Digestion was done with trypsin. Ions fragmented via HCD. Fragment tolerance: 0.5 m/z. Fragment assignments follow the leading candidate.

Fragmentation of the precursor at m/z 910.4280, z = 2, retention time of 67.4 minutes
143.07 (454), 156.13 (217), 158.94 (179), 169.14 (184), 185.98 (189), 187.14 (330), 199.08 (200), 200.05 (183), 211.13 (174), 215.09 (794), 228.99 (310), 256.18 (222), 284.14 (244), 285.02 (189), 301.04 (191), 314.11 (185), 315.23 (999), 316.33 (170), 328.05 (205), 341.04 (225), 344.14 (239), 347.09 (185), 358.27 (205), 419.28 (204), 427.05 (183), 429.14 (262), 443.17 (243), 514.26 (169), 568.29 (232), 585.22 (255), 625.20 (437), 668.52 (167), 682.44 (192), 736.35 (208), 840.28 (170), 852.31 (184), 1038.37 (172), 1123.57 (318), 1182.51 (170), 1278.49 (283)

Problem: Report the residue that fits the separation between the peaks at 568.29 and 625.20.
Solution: A difference of 56.91 is observed; it matches glycine (G), residue mass 57.02.

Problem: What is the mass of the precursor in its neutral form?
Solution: Taking the proton mass 1.00728 off the m/z and then multiplying by 2 gives 1818.841 Da.

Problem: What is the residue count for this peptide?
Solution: A total of 16 residues.

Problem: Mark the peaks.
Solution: y1+ +H = 156.13, y4+ +PEW = 568.29, y5+ +G = 625.20, y7+ +VQ = 852.31, y11+ = 1278.49, b2+ +VD = 215.09, b3+ +I = 328.05, b4+ +D = 443.17, a2+ = 187.14, a5+ = 514.26, b7-H2O+ or y6-NH3+ = 736.35, W immonium = 158.94

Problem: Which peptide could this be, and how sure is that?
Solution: VDIDVPDVDVQGPEWH [0.99]